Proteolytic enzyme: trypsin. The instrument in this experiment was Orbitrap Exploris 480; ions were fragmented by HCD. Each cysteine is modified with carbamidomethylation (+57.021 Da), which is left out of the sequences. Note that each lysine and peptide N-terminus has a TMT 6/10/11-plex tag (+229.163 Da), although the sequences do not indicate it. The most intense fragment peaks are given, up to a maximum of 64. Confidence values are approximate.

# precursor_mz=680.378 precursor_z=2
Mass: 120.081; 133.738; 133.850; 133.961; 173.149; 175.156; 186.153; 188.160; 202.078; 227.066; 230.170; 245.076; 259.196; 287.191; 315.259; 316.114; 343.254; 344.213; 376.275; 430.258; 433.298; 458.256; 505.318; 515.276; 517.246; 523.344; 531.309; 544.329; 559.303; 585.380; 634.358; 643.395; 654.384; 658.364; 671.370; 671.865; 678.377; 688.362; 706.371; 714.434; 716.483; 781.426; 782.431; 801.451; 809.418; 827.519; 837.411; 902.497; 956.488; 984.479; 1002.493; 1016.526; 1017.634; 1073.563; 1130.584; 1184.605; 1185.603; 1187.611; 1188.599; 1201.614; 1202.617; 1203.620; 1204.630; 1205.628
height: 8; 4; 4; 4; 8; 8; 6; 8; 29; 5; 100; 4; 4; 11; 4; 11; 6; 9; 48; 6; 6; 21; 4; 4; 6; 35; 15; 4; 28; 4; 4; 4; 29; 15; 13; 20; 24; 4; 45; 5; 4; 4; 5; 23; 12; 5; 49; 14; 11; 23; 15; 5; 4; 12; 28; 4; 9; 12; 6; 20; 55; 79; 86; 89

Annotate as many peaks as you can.
376.275 is y1 +K; 523.344 is y2 +F; 654.384 is y3 +M; 801.451 is y4 +F; 902.497 is y5 +T; 1073.563 is y7 +GN; 287.191 is b1 +G; 344.213 is b2 +G; 458.256 is b3 +N; 559.303 is b4 +T; 706.371 is b5 +F; 837.411 is b6 +M; 984.479 is b7 +F; 688.362 is b5-H2O; 259.196 is a1; 430.258 is a3; 531.309 is a4; 678.377 is a5; 809.418 is a6; 956.488 is a7; 671.370 is precursor-H2O++; 671.865 is precursor-NH3++; 120.081 is imm(F); 230.170 is cleaved tag

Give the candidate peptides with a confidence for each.
GGNTFMFK (secure)